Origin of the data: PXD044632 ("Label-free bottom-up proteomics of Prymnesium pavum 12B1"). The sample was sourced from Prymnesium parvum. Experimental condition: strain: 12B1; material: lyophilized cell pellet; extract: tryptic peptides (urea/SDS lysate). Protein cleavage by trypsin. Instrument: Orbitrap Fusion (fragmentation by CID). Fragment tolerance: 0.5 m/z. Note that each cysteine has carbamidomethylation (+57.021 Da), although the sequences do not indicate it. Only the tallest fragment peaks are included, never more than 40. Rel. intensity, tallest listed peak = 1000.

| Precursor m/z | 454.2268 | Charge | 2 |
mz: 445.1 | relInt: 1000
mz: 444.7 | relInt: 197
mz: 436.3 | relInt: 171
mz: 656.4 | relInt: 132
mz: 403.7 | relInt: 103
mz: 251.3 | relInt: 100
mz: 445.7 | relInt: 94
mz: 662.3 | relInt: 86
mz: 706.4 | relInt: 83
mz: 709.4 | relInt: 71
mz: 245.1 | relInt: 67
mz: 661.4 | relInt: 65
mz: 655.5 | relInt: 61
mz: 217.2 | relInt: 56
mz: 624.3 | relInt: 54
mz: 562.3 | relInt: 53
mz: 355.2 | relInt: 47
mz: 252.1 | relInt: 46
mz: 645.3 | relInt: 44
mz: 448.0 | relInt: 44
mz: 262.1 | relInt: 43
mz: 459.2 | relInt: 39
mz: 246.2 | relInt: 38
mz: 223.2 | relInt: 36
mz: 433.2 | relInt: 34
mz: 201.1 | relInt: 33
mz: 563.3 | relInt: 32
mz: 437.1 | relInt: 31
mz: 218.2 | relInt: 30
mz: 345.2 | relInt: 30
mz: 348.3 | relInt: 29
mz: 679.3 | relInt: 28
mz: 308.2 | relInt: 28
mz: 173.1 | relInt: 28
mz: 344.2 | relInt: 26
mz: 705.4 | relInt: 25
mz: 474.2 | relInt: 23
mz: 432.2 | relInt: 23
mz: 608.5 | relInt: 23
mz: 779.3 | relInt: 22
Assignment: TPFSEQAK
Confidence: 99%
Modified residues: none; Calculated monoisotopic mass: 906.4447 Da; Precursor error: -6.2 ppm; Intensity explained: 42%; Protein match: Protein phosphatase (AB1Y20_018295, A0AB34JMZ2); Location: 278-285; Order not fixed by the main ion series: F3-S4, E5-K8
Peaks accounted for:
201.1  y2-NH3
403.7  y7++
433.2  b4
445.1  prec-H2O++
662.3  a6
709.4  y6